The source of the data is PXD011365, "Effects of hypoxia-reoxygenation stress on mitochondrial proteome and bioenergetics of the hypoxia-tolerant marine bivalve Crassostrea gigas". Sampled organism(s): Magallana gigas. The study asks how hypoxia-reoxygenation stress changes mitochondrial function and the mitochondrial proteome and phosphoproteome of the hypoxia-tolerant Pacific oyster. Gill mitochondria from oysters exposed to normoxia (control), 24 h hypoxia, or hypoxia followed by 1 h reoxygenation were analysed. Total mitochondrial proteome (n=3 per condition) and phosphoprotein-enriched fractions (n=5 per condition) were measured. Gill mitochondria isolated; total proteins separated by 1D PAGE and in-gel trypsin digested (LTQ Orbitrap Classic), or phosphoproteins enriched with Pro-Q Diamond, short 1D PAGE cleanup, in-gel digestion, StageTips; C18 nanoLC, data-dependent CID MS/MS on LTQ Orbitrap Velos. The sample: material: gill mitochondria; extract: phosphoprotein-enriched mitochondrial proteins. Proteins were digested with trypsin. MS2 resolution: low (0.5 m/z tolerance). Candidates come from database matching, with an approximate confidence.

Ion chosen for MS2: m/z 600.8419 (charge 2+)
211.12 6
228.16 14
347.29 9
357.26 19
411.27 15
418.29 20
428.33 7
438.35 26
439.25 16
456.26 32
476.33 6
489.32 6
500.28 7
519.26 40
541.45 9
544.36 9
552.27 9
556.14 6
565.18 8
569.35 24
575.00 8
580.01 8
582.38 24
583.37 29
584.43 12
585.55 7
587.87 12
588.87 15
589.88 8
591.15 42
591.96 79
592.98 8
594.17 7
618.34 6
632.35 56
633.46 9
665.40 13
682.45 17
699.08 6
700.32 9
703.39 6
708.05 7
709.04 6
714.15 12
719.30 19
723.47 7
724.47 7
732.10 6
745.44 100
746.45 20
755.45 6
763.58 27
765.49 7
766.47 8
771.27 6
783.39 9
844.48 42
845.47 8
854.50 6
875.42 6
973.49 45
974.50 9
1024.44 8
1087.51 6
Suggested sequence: LNEVLLTAAEK
P(correct): 90%
PTMs: none
Formula: C53H93N13O18
Error: -5.7 ppm
Matched intensity: 63%
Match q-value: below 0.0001
Residues the ladder does not order: A9-K11
Assignments: {"211.12": "b2-NH3", "228.16": "b2", "347.29": "y3", "357.26": "b3", "418.29": "y4", "428.33": "a4", "438.35": "b4-H2O", "456.26": "b4", "519.26": "y5", "544.36": "y10²⁺", "552.27": "b5-NH3", "569.35": "b5", "591.96": "precursor-H2O²⁺", "632.35": "y6", "633.46": "y6 13C", "665.40": "b6-NH3", "682.45": "b6", "745.44": "y7", "746.45": "y7 13C", "755.45": "a7", "765.49": "b7-H2O", "766.47": "b7-NH3", "783.39": "b7", "844.48": "y8", "845.47": "y8 13C", "854.50": "b8", "973.49": "y9", "974.50": "y9 13C", "1087.51": "y10"}